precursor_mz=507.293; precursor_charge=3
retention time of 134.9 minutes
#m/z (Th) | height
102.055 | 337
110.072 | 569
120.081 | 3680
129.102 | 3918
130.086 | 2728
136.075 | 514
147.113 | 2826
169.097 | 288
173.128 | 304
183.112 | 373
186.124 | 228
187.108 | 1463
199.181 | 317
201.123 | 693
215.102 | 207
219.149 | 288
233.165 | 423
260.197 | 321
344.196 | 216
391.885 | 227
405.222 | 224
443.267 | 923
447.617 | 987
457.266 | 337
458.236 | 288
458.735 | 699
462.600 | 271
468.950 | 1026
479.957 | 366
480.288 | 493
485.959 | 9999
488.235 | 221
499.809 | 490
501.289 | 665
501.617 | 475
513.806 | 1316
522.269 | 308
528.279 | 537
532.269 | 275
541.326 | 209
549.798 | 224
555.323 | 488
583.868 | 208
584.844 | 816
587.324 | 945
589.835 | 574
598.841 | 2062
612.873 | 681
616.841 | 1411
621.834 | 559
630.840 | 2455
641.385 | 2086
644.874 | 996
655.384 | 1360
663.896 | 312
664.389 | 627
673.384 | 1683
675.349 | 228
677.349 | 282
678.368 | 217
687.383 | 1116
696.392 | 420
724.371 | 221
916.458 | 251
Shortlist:
#1 DVSRLRSVLM(+15.99)SLK (99%)
Modified residues: oxidation on M10
Calculated monoisotopic mass: 1518.8552 Da
Matched intensity: 53%
Bond coverage: 8 of 12
Protein match: Clathrin light chain B (CLTB, P09497)
Residues: 211-223
Taxon: Homo sapiens
Ion assignments: 147.113: y1 | 260.197: y2 | 468.950: y12^3 | 215.102: b2 | 458.236: b4 | 457.266: b8^2 | 513.806: b9^2 | 587.324: b10^2 | 630.840: b11^2 | 687.383: b12^2 | 129.102: y1-H2O | 130.086: y1-NH3 | 644.874: y11-NH3^2 | 621.834: b11-H2O^2 | 187.108: a2 | 485.959: p-CH4SO^3 | 501.289: p-H2O^3 | 501.617: p-NH3^3

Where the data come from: Organism of origin: Homo sapiens. The sample: material: brain; extract: sarkosyl-insoluble fraction; clinical group: Parkinson's disease; method: label-free LC-MS/MS, Q Exactive Plus. Protease for the digest: trypsin. The fragmentation method was HCD.